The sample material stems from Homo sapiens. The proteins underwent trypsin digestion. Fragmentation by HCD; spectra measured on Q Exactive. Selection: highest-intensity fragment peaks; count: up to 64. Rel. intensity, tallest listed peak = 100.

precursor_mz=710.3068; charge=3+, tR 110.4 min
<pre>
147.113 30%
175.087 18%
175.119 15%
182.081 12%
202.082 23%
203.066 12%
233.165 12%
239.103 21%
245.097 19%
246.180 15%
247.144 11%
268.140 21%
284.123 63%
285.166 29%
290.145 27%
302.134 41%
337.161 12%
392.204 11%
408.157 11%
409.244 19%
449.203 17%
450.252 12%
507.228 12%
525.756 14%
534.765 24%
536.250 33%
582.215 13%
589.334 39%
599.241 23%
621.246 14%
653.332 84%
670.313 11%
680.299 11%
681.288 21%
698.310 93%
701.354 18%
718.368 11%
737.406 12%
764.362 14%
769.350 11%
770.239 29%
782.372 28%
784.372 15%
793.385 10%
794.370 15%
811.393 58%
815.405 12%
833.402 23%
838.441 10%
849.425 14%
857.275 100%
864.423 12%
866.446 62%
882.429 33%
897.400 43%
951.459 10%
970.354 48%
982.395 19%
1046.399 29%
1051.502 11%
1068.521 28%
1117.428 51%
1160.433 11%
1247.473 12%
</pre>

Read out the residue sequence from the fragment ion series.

From precursor m/z 710.3068 and charge 3+, the neutral mass comes to 2127.899 Da.

Stepping through the y ions from the C-terminus, beginning from water plus a proton (19.018):
y1 147.113: +128.095 = K
y2 246.180: +99.067 = V
y3 409.244: +163.064 = Y
y5 653.332: +244.088 = possibly D + E, or M(+15.99) + P (order not shown)
y6 782.372: +129.040 = E
y7 897.400: +115.028 = D
y8 1046.399: +148.999 = C(+45.99)
y9 1160.433: +114.034 = N
y10 1247.473: +87.040 = S
How far from the last y ion to MH+? 881.43 = a gap, not read here

Starting from a proton (1.007), the b series reads from the N-terminus:
b(n) 337.161: +336.154 = a gap, not read here
b(n) 599.241: +262.080 = possibly C(+45.99) + L/I, or D + F, or D + M(+15.99), or M + M (order not shown)
b(n) 698.310: +99.069 = V
b(n) 811.393: +113.083 = L/I
b(n) 882.429: +71.036 = A

Partial sequence: (336.154 Da)(262.080 Da)VLASNC[Methylthio]DE(244.088 Da)YVK. Each L may be isoleucine.

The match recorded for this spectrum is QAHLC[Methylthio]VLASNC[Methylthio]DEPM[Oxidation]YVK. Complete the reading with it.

The gap of 336.154 is QAH, calculated 336.155.
The gap of 262.080 is LC[Methylthio], calculated 262.081.
The gap of 244.088 is PM[Oxidation], calculated 244.088.
Calculated mass 2127.892 Da; observed 2127.899 Da.

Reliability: 99%
Fragment annotation: 147.113: y1 | 246.180: y2 | 337.161: b3 | 408.157: PM[Oxidation]Y internal | 409.244: y3 | 449.203: y7 2+ | 507.228: PM[Oxidation]YV internal | 582.215: b5-NH3 | 589.334: y5-CH4SO | 599.241: b5 | 653.332: y5 | 670.313: a6 | 680.299: b6-H2O | 681.288: b6-NH3 | 698.310: b6 | 764.362: y6-H2O | 782.372: y6 | 793.385: b7-H2O | 794.370: b7-NH3 | 811.393: b7 | 833.402: y7-CH4SO | 864.423: b8-H2O | 882.429: b8 | 897.400: y7 | 951.459: b9-H2O | 982.395: y8-CH4SO | 1046.399: y8 | 1160.433: y9 | 1247.473: y10